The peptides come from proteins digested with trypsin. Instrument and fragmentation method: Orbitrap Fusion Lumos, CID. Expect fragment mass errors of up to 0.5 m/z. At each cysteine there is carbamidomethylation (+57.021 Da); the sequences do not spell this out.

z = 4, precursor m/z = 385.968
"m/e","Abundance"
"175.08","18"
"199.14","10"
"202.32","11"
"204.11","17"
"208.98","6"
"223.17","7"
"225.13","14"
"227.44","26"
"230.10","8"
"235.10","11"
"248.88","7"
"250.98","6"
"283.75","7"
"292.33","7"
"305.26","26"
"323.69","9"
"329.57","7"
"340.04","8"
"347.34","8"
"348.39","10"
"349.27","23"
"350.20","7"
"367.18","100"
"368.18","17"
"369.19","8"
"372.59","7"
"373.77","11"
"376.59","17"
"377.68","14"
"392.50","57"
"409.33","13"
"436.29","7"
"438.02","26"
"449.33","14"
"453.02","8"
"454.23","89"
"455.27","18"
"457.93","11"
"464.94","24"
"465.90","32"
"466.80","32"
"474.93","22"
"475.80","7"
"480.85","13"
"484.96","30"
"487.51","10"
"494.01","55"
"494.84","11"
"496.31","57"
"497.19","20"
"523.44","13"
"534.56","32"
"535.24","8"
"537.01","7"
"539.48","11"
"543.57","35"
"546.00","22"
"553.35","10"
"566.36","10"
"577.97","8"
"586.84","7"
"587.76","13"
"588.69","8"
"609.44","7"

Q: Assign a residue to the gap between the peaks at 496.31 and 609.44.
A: Difference 113.13, in line with leucine or isoleucine (L/I) (residue mass 113.08).

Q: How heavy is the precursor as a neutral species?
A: 1539.843 Da, i.e. (m/z − 1.00728) × 4.

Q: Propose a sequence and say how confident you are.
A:
- TQHPFLAHLLAHR (99%)

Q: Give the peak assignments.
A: 367.18 = b3, 496.31 = y4, 392.50 = y10^3, 465.90 = y8^2, 349.27 = b3-H2O or b9^3, 497.19 = y4+i, 175.08 = y1, 368.18 = b3+i, 587.76 = y10^2, 409.33 = y7^2, 523.44 = b9^2, 539.48 = y9^2, 373.77 = y6^2, 230.10 = b2, 609.44 = y5